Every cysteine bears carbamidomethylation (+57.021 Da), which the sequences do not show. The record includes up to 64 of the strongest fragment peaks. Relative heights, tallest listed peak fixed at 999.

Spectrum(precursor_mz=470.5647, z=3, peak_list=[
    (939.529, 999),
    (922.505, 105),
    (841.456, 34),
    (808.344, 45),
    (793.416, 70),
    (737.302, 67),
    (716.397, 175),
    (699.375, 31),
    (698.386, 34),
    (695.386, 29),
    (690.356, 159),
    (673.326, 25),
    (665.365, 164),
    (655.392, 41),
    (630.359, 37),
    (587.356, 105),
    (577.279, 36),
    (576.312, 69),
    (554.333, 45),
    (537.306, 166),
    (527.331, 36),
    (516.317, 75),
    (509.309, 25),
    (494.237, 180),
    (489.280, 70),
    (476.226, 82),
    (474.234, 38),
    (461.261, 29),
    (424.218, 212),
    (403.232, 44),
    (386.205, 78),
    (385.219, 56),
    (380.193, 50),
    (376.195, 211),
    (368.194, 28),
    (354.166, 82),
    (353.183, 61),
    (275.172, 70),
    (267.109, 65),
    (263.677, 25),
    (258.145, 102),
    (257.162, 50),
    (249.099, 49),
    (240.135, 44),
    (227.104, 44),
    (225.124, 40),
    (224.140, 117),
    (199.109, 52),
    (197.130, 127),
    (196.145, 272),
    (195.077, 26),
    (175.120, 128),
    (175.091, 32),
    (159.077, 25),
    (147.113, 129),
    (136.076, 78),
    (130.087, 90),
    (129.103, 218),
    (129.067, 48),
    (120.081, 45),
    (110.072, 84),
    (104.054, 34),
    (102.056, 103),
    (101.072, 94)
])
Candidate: EHINPENSISNR
Probability: 99%
Molecular formula: C57H92N20O22 | Calculated mass: 1408.6695 Da | Error: +2.0 ppm | Explained intensity: 21% | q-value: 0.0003 | Order not fixed by the main ion series: E1-H2, P5-E6, S10-N11
Identified fragments: 102.056 a1 | 110.072 imm. H | 175.120 y1 | 249.099 b2-H2O | 267.109 b2 | 376.195 y3 | 380.193 b3 | 476.226 b4-H2O | 489.280 y4 | 494.237 b4 | 576.312 y5 | 673.326 y6-NH3 | 690.356 y6

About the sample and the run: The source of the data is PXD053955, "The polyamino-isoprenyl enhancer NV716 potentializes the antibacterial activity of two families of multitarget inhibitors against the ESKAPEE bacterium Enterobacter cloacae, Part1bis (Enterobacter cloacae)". Species: Enterobacter cloacae. Sample conditions: strain: ATCC 23355; material: cell lysate; extract: streptavidin enrichment of click-labelled proteins. For digestion, trypsin was used. The experiment used Q Exactive Plus as its mass spectrometer. These are deconvoluted peaks, so an ion of higher charge, the precursor included, can appear at its 1+ m/z.